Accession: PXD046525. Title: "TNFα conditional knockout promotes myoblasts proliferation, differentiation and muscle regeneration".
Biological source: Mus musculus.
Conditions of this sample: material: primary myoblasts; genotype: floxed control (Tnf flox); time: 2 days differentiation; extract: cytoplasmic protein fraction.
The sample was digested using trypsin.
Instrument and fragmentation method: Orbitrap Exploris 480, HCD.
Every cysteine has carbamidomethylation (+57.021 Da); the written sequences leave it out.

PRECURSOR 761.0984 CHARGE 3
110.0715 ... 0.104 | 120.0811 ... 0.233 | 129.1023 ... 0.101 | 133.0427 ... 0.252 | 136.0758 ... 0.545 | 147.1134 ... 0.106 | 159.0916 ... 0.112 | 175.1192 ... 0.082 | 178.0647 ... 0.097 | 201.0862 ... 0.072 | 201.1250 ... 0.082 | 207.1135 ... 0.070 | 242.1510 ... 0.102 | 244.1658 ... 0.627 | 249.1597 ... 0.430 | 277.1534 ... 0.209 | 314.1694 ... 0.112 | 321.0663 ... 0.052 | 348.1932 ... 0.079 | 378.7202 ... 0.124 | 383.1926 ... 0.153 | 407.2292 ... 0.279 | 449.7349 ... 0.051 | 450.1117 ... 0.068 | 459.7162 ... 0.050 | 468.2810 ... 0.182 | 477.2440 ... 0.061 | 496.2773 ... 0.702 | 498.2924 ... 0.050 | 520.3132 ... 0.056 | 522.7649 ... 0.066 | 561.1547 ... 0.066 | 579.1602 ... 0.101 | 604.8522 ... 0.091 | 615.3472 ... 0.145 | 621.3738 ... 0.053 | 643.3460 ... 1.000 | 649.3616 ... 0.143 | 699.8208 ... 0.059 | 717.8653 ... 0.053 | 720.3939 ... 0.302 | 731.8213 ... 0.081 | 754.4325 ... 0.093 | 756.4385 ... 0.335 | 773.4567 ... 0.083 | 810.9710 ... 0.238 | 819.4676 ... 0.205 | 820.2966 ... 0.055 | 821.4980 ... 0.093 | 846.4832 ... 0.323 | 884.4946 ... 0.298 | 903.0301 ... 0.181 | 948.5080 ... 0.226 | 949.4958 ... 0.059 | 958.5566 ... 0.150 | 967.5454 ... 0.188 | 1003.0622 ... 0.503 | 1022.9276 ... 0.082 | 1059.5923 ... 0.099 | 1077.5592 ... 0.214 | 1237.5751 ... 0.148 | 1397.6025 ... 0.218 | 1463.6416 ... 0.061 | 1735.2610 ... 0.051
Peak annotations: 175.12 [y1], 621.37 [y5], 821.50 [y7], 604.85 [y10 2+], 754.43 [y13 2+], 810.97 [y14 2+], 846.48 [y15 2+], 903.03 [y16 2+], 967.55 [y17 2+], 1003.06 [y18 2+], 1059.59 [y19 2+], 277.15 [b2], 348.19 [b3], 958.56 [b9], 643.35 [b6-H2O], 756.44 [b7-H2O], 249.16 [a2], 201.09 [int AE], 201.13 [int SL], 314.17 [int LAE], 110.07 [immonium H], 136.08 [immonium Y]
Top candidate: YLAELALALDHLHSLGIIYR - confident, 99%
Molecular formula: C107H169N27O28 | Monoisotopic mass: 2280.2630 Da | Precursor mass error: +4.5 ppm | Intensity explained: 45% | Protein match: Ribosomal protein S6 kinase alpha-3 (Rps6ka3, P18654) | Organism: Mus musculus | Order taken from the database: A8-L9, H11-H13, S14-L15, G16-Y19